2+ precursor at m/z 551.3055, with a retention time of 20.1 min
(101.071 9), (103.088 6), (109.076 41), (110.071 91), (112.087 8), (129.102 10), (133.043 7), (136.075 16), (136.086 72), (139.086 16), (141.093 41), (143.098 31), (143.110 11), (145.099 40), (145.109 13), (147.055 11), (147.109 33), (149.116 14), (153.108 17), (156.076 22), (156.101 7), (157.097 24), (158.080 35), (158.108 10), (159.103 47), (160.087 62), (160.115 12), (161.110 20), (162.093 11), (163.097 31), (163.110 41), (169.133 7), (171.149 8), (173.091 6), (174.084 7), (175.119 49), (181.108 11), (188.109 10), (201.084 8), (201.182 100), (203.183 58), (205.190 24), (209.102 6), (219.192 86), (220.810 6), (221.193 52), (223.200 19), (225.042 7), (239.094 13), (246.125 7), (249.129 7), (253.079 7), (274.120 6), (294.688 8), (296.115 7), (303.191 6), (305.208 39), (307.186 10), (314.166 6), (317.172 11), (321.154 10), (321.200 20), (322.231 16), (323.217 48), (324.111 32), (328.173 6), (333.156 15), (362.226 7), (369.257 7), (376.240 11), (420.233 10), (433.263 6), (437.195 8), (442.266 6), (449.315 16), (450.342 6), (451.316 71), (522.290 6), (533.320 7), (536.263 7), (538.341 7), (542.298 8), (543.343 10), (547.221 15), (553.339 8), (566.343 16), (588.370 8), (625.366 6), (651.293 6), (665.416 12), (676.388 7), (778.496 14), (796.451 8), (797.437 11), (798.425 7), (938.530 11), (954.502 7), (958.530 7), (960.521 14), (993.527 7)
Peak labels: 451.32: y1; 566.34: y2; 665.42: y3; 938.53: y6; 437.20: b4; 536.26: b5; 651.29: b6; 542.30: p-18^2+; 136.08: Imm-Y; 305.21: intact tag
Leading candidate: YATTVDK(+304.21)
Certainty: doubtful
Next best: nothing close
Precursor neutral mass: 1100.596 Da

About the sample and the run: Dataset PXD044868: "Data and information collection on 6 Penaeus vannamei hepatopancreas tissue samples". This sample is of Penaeus vannamei origin. Conditions of this sample: material: hepatopancreas; treatment: white spot syndrome virus infection; time: 12 h post infection. Peptides were produced with trypsin as the protease. MS used: Q Exactive HF.